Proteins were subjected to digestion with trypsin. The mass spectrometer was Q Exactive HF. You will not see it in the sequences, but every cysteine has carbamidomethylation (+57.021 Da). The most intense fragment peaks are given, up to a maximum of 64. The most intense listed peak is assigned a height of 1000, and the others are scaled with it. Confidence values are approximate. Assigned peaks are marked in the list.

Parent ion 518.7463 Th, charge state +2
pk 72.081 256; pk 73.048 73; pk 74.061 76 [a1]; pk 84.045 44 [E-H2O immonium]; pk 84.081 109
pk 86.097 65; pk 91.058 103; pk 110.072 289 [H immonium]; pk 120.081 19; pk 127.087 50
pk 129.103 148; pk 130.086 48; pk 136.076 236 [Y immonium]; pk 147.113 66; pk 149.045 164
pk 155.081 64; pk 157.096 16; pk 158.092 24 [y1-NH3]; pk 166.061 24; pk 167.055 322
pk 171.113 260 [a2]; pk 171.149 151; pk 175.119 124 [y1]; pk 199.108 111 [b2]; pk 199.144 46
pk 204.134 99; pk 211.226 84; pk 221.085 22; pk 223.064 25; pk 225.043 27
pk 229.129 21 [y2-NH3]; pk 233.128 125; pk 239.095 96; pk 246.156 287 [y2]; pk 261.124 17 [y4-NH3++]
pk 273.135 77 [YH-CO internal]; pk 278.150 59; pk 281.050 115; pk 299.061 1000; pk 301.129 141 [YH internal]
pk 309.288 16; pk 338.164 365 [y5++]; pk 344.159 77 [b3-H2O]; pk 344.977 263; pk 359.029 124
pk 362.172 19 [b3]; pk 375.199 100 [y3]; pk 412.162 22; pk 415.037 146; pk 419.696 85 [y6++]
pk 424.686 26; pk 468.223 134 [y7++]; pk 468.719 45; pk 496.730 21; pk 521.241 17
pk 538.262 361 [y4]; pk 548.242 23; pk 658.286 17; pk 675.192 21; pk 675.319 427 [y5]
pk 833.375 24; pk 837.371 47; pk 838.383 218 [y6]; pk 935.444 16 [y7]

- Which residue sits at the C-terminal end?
  The residue is arginine (R).

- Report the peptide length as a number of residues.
  Residue count: 8.

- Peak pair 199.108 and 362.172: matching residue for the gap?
  That is a gap of 163.064, so it matches tyrosine (Y) (residue mass 163.063).

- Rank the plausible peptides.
  TPYHYEAR
Confidence: 0.99
Next best: none